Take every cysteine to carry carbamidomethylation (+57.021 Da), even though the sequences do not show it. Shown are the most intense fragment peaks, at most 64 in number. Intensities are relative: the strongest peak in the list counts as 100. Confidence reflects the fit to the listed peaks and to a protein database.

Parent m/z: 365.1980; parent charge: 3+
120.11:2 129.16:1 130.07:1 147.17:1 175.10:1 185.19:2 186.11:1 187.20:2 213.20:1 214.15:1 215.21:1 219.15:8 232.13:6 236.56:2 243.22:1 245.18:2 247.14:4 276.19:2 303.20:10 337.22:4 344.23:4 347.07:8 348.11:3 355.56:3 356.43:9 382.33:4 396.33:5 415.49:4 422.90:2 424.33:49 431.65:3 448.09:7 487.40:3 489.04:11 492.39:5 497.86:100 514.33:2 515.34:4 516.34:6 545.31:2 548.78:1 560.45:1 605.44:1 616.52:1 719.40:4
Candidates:
- VFKTEWAGR | 0.99
Formula: C51H76N14O13 | Calculated monoisotopic mass: 1092.5716 Da | Error: +0.5 ppm | Bond coverage: 6 of 8 | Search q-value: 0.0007 | Source protein: Polyribonucleotide nucleotidyltransferase (pnp, A6QGH3) | Taxon: Staphylococcus aureus | Measured neutral mass: 1092.572 Da | Order not fixed by the main ion series: T4-E5, G8-R9
Labelled peaks: {"y2+": 232.13, "y3+": 303.20, "y4++": 245.18, "y6+": 719.40, "y7++": 424.33, "y8++": 497.86, "b2+": 247.14, "b6++": 396.33, "b7++": 431.65, "y8-H2O++": 489.04, "a2+": 219.15, "imm(F)": 120.11}

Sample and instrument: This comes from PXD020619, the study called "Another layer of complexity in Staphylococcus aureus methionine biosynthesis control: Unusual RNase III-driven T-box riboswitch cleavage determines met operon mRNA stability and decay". Sample origin: Staphylococcus aureus subsp. aureus str. Newman. Sample conditions: strain: Newman; material: cells; medium: chemically defined medium without methionine; treatment: methionine addition after methionine deprivation; dose: 10 mM methionine. Digestion enzyme: trypsin. The fragment scans are low resolution (about ±0.5 m/z).